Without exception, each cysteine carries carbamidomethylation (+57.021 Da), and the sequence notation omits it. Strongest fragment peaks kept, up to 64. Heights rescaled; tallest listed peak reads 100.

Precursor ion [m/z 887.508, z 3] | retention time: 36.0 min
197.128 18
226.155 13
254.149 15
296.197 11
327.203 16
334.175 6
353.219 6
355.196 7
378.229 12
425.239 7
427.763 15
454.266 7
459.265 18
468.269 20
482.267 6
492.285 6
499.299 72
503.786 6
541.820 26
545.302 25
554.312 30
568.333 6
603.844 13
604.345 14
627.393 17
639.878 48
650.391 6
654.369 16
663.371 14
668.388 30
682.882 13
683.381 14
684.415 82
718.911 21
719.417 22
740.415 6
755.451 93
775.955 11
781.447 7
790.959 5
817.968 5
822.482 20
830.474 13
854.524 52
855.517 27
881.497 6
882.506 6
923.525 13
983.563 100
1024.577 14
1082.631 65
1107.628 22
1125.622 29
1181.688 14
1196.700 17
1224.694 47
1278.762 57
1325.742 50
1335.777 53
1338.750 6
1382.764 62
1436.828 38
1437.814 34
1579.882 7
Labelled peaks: y4 = 499.299, y5 = 627.393, y6 = 684.415, y7 = 755.451, y7++ = 378.229, y8 = 854.524, y8++ = 427.763, y9 = 983.563, y9++ = 492.285, y10 = 1082.631, y10++ = 541.820, y12 = 1278.762, y12++ = 639.878, y13 = 1335.777, y13++ = 668.388, y14 = 1436.828, y14++ = 718.911, b8 = 822.482, b9 = 923.525, b10 = 1024.577, b11 = 1125.622, b12 = 1224.694, b13 = 1325.742, b13++ = 663.371, b14 = 1382.764, b15++ = 740.415, y4-NH3 = 482.267, b10-H2O++ = 503.786, b11-H2O++ = 554.312, b12-H2O++ = 603.844, b13-H2O++ = 654.369, b14-H2O++ = 682.882, b17-H2O++ = 830.474, a12 = 1196.700, prec-H2O+++ = 881.497, internal PV = 197.128, internal KP = 226.155, internal GPV = 254.149, internal PVV = 296.197, internal GPVV = 353.219, internal VTGP = 355.196, internal PVVE = 425.239, b12-H2O++ iso1 = 604.345, b14-H2O++ iso1 = 683.381, y14++ iso1 = 719.417
Best hit: ATPPRTVVTTTVTGPVVEVAGKPQVR
Conf.: very strong
Alternative assignments: -
Share of listed intensity explained: 84%; Backbone bonds with an ion: 15 of 25; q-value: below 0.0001; Protein: Cell division protein DipM (dipM, A0A0H3C9Q9)

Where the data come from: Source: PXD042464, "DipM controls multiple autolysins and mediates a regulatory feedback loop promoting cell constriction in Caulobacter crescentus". The origin of the sample is Caulobacter vibrioides. Sample conditions: strain: NA1000 derivative; material: cells; extract: anti-FLAG co-immunoprecipitation after formaldehyde crosslinking. Proteins were subjected to digestion with trypsin. Instrument: Q Exactive Plus (fragmentation by HCD).